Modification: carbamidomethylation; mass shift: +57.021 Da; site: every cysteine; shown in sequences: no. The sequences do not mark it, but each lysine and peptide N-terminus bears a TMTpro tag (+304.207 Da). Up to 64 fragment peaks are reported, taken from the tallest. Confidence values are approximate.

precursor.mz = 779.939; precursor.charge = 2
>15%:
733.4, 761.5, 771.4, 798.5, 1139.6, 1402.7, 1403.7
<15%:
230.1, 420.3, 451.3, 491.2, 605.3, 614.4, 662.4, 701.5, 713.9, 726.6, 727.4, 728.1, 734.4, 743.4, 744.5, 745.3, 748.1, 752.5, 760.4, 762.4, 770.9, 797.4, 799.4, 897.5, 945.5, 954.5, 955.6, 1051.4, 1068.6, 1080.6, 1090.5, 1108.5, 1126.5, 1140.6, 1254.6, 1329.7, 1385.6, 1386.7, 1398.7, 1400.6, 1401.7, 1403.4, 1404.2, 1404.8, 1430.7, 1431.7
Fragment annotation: y1 at 451.3, y2 at 614.4, y3 at 701.5, y4 at 798.5, y5 at 897.5, y6 at 954.5, y7 at 1068.6, y8 at 1139.6, b1 at 420.3, b2 at 491.2, b3 at 605.3, b4 at 662.4, b5 at 761.5, b7 at 945.5, b8 at 1108.5, b5-H2O at 743.4, b5-NH3 at 744.5, b8-H2O at 1090.5, a5 at 733.4, prec-H2O++ at 770.9, b5-NH3 isotope at 745.3, b5 isotope at 762.4, y4 isotope at 799.4, y6 isotope at 955.6, y8 isotope at 1140.6
First choice: DANGVPSYK
Confidence in the match: 0.99
Calculated monoisotopic mass: 1557.8648 Da
Share of listed intensity explained: 67%
Source protein: Cytochrome (KY5_7053c, A0A291QK38)
Taxon: Streptomyces formicae
Stretches of unproven order: none

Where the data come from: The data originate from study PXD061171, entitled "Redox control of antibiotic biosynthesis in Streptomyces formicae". The origin of the sample is Streptomyces formicae. Experimental condition: material: whole-cell biomass; medium: SFM agar; time: 5 days growth. Digestion: trypsin. Precursors were fragmented using CID; instrument: Orbitrap Eclipse. Low-resolution MS/MS; allow 0.5 m/z on fragment masses.